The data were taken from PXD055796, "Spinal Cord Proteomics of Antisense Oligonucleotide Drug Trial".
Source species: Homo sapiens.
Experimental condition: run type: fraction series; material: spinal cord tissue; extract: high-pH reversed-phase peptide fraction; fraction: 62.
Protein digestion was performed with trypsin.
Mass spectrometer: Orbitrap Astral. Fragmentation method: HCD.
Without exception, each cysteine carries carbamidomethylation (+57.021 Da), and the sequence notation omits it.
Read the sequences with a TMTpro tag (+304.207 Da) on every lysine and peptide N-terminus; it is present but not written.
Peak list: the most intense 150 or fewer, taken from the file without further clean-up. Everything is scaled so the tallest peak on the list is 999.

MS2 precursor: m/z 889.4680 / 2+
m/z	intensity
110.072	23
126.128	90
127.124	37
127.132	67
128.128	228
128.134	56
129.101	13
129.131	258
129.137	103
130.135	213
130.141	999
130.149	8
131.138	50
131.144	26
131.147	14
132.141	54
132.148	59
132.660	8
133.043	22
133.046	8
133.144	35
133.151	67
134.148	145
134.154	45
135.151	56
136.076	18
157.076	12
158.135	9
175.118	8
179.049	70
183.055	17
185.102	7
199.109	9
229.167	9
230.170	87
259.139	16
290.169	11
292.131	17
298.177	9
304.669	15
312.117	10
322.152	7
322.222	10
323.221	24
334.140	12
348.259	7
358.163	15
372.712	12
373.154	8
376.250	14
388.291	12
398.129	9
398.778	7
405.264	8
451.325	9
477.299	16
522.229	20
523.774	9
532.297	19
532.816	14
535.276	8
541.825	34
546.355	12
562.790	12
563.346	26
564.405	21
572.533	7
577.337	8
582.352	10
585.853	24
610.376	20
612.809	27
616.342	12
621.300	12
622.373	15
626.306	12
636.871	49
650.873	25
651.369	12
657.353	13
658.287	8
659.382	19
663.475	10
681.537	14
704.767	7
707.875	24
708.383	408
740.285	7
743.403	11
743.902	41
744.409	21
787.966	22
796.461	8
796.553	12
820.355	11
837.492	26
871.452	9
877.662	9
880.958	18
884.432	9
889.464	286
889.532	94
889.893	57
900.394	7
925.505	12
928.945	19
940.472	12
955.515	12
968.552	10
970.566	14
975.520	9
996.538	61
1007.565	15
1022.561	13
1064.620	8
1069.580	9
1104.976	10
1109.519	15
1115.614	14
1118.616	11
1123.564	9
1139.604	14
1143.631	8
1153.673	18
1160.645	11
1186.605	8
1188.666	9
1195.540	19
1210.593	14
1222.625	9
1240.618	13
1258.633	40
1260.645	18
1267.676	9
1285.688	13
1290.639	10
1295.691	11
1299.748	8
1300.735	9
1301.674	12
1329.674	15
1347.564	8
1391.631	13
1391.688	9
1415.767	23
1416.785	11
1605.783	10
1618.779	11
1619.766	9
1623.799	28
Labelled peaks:
y1 +C 179.049
y2 +I 292.131
b5 1153.673
b5++ 577.337
b6 +F 1300.735
b6++ 650.873
b7 +D 1415.767
b7++ 708.383
b8++ +A 743.902
b4-H2O 1064.620
a2 796.553
precursor-NH3++ 880.958
precursor++ 889.464
internal AFD 334.140
immonium C(cam) 133.043
reporter 126.128
reporter 127.124
reporter 127.132
reporter 128.128
reporter 128.134
reporter 129.131
reporter 129.137
reporter 130.135
reporter 130.141
reporter 130.149
reporter 131.138
reporter 131.144
reporter 131.147
reporter 132.141
reporter 132.148
reporter 133.144
reporter 133.151
reporter 134.148
reporter 134.154
reporter 135.151
b6++ iso1 651.369
b8++ iso1 744.409
Rank 1: SKEEAFDAIC, 95%
PTMs: only the fixed ones | Theoretical neutral mass: 1776.9213 Da | Precursor error: +0.1 ppm | Backbone bonds with an ion: 5 of 9 | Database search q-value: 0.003 | Neutral mass: 1776.921 Da